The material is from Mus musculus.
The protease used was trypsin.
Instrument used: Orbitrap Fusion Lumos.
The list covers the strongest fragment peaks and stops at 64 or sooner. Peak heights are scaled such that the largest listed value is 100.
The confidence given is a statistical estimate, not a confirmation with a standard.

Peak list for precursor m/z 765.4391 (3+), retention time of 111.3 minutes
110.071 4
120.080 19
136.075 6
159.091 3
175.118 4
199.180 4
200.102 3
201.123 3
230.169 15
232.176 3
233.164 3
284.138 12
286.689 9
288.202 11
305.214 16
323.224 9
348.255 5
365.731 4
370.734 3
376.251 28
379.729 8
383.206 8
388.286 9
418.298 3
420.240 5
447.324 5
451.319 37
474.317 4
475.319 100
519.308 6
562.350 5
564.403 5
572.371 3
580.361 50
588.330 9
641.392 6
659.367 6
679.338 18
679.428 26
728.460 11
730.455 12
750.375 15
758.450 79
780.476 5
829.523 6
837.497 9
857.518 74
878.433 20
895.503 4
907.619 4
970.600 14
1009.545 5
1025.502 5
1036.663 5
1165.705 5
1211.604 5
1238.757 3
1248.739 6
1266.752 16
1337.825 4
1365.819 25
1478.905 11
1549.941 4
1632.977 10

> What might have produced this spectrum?
1. [TMTpro]-AVPWVILSDGDGTVEK[TMTpro] [90%]

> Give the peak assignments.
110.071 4 ?
120.080 19 ?
136.075 6 ?
159.091 3 imm. W
175.118 4 ?
199.180 4 ?
200.102 3 ?
201.123 3 int(LS)
230.169 15 ?
232.176 3 ?
233.164 3 ?
284.138 12 int(PW)
286.689 9 ?
288.202 11 ?
305.214 16 whole tag
323.224 9 ?
348.255 5 a1
365.731 4 ?
370.734 3 ?
376.251 28 b1
379.729 8 ?
383.206 8 int(VPW)
388.286 9 ?
418.298 3 ?
420.240 5 ?
447.324 5 a2
451.319 37 y1
474.317 4 ?
475.319 100 b2
519.308 6 ?
562.350 5 y2-H2O
564.403 5 ?
572.371 3 b3
580.361 50 y2
588.330 9 ?
641.392 6 ?
659.367 6 ?
679.338 18 ?
679.428 26 y3
728.460 11 ?
730.455 12 a4
750.375 15 ?
758.450 79 b4
780.476 5 y4
829.523 6 a5
837.497 9 y5
857.518 74 b5
878.433 20 ?
895.503 4 ?
907.619 4 ?
970.600 14 b6
1009.545 5 y7
1025.502 5 ?
1036.663 5 ?
1165.705 5 ?
1211.604 5 y9
1238.757 3 ?
1248.739 6 ?
1266.752 16 ?
1337.825 4 ?
1365.819 25 ?
1478.905 11 ?
1549.941 4 ?
1632.977 10 ?

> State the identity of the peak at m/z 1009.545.
The peak at m/z 1009.545 belongs to y7, i.e. the last 7 residues (GDGTVEK), charge 1+.

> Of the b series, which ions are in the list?
b1, b2, b3, b4, b5 and b6.

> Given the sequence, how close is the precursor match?
That is an error of +6.1 ppm, since the calculated m/z is 765.4344.

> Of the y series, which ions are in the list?
y1, y2, y3, y4, y5, y7 and y9.